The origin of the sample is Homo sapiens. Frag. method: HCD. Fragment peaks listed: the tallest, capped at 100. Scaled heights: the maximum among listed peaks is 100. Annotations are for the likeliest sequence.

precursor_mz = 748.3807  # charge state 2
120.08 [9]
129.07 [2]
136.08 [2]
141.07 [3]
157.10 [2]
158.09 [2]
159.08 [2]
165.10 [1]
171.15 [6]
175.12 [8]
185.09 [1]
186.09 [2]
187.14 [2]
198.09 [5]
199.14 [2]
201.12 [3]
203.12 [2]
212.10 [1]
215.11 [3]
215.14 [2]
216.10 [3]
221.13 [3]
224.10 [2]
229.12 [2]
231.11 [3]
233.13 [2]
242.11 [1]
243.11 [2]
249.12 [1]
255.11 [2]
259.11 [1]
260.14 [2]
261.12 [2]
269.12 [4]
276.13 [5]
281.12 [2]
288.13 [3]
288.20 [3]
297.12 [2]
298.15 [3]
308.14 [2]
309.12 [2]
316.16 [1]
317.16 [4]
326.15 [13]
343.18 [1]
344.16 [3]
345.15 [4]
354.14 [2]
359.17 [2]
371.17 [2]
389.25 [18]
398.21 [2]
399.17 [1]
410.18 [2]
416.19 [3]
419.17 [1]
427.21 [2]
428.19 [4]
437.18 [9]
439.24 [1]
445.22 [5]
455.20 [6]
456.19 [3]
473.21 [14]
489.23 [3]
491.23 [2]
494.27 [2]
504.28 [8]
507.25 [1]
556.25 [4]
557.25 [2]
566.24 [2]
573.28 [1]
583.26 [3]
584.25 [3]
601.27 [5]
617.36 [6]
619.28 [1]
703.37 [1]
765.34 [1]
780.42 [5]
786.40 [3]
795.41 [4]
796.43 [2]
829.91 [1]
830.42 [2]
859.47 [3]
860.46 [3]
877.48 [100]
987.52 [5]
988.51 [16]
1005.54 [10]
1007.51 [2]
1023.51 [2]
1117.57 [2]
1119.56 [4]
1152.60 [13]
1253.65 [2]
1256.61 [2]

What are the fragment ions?
y1 at 175.12, y2 at 288.20, y3 at 389.25, y4 at 504.28, y5 at 617.36, y6 at 780.42, y7 at 877.48, y7²⁺ at 439.24, y8 at 1005.54, y9 at 1152.60, y10 at 1253.65, b2 at 129.07, b3 at 186.09, b4 at 243.11, b5 at 344.16, b6 at 491.23, b7 at 619.28, y7-H2O at 859.47, y7-NH3 at 860.46, y8-H2O at 987.52, y8-NH3 at 988.51, y8-H2O²⁺ at 494.27, b5-H2O at 326.15, b6-H2O at 473.21, b7-H2O at 601.27, a3 at 158.09, a4 at 215.11, a5 at 316.16, internal GT-H2O at 141.07, internal GT at 159.08, internal TL-CO at 187.14, internal GGT-H2O at 198.09, internal LD-CO at 201.12, internal TL at 215.14, internal GGT at 216.10, internal TF-CO at 221.13, internal LD at 229.12, internal TF-H2O at 231.11, internal PY-CO at 233.13, internal TF at 249.12, internal PY at 261.12, internal FQ at 276.13, internal PYLD at 489.23, internal PYLDTL at 703.37, F immonium at 120.08, Y immonium at 136.08

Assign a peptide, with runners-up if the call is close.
{"GAGGTFQPYLDTLR": 0.99}

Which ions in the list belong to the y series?
y1, y2, y3, y4, y5, y6, y7, y8, y9 and y10.

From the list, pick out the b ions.
b2, b3, b4, b5, b6 and b7.